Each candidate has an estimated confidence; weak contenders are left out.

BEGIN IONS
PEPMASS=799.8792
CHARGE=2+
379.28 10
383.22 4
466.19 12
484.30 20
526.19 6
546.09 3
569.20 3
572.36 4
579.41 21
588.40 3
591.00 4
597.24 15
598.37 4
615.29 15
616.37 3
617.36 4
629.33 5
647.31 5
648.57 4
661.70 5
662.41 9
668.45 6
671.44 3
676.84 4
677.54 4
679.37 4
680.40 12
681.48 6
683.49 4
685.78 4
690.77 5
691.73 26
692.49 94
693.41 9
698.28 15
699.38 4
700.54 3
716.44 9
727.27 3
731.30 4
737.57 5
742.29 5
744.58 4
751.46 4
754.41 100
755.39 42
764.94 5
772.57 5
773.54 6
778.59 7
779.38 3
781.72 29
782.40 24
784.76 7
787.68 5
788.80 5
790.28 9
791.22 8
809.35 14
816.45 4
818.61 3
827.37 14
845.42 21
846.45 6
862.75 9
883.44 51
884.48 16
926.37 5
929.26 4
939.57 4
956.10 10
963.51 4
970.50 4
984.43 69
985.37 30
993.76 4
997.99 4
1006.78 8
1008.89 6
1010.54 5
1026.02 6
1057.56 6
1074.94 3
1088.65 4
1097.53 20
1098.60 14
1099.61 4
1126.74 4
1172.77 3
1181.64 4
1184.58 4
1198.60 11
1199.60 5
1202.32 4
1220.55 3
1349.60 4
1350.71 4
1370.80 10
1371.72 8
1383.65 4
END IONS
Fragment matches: 379.28: y3; 383.22: b4-18; 484.30: b5-18; 526.19: y4; 597.24: b6-18; 598.37: b6-18 M+1; 615.29: b6; 616.37: b6 M+1; 698.28: b7-18; 699.38: b7-18 M+1; 716.44: b7; 754.41: y6; 755.39: y6 M+1; 827.37: b8-18; 845.42: b8; 846.45: b8 M+1; 883.44: y7; 884.48: y7 M+1; 984.43: y8; 985.37: y8 M+1; 1097.53: y9; 1098.60: y9 M+1; 1181.64: y10-17; 1198.60: y10; 1199.60: y10 M+1; 1220.55: b11; 1349.60: b12-18; 1350.71: b12-18 M+1; 1370.80: y12; 1371.72: y12 M+1
Sequences that fit: {"EVGDTLTEPMFFGR": "confident"}
PTMs: none
Theoretical neutral mass: 1597.7446 Da
Matched intensity: 50%
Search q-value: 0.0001

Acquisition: Organisms in this study: Bathymodiolus thermophilus and Bathymodiolus azoricus. Enzymatic digestion was performed using trypsin. Low-resolution MS/MS; allow 0.5 m/z on fragment masses.